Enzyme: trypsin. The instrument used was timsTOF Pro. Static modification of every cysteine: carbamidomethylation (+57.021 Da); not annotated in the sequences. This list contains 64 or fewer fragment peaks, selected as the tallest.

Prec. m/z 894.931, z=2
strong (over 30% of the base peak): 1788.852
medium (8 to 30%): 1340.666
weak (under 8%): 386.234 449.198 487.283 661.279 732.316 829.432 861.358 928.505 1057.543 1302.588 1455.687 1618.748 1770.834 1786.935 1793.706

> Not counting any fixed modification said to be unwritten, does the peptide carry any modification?
No, nothing to report.

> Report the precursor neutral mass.
1787.847 Da, where the mass equals 2 times (m/z − 1.00728).

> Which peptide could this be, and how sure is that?
LGYDPDAEVNEVTPAAK - very high

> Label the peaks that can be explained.
m/z 386.234: y(4)
m/z 449.198: b(4)
m/z 487.283: y(5)
m/z 661.279: b(6)
m/z 732.316: b(7)
m/z 829.432: y(8)
m/z 861.358: b(8)
m/z 928.505: y(9)
m/z 1057.543: y(10)
m/z 1302.588: b(12)
m/z 1340.666: y(13)
m/z 1455.687: y(14)
m/z 1618.748: y(15)
m/z 1788.852: precursor